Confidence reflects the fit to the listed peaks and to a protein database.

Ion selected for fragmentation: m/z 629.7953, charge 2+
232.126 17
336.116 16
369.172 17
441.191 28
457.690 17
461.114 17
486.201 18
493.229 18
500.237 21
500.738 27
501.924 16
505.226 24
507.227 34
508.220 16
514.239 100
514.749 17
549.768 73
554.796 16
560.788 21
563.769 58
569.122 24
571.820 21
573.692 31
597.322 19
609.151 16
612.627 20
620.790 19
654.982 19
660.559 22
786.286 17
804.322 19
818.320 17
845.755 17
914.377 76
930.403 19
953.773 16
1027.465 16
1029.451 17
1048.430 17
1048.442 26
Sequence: PLDDDDDKIVGG
Confidence in the match: 0.99
Modifications: none
Chemical formula: C52H83N13O23
Theoretical neutral mass: 1257.5725 Da
Cleavages seen: 6 of 11
From protein: trypsin (Prss3b, Q9CPN9)
Residues: 17-28
Taxon: Mus musculus
Observed mass: 1257.576 Da
Order not shown by the fragments: P1-L2
Labelled peaks:
232.126 17 y3
336.116 16 n/a
369.172 17 n/a
441.191 28 b4
457.690 17 b8++
461.114 17 int DDDD
486.201 18 n/a
493.229 18 n/a
500.237 21 n/a
500.738 27 n/a
501.924 16 n/a
505.226 24 b9-H2O++
507.227 34 n/a
508.220 16 n/a
514.239 100 b9++
514.749 17 n/a
549.768 73 n/a
554.796 16 n/a
560.788 21 n/a
563.769 58 b10++
569.122 24 n/a
571.820 21 n/a
573.692 31 n/a
597.322 19 n/a
609.151 16 n/a
612.627 20 n/a
620.790 19 parent-H2O++
654.982 19 n/a
660.559 22 n/a
786.286 17 b7
804.322 19 n/a
818.320 17 n/a
845.755 17 n/a
914.377 76 b8
930.403 19 n/a
953.773 16 n/a
1027.465 16 b9
1029.451 17 n/a
1048.430 17 n/a
1048.442 26 y10

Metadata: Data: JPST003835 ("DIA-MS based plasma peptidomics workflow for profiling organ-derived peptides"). The sample was sourced from Mus musculus. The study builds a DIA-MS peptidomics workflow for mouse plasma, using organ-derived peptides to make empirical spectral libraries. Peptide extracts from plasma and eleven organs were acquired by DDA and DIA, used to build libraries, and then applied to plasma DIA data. Recorded for this sample: material: pancreas; extract: endogenous peptide extract. The analysis was done without digesting the sample with a protease. Source instrument: timsTOF HT.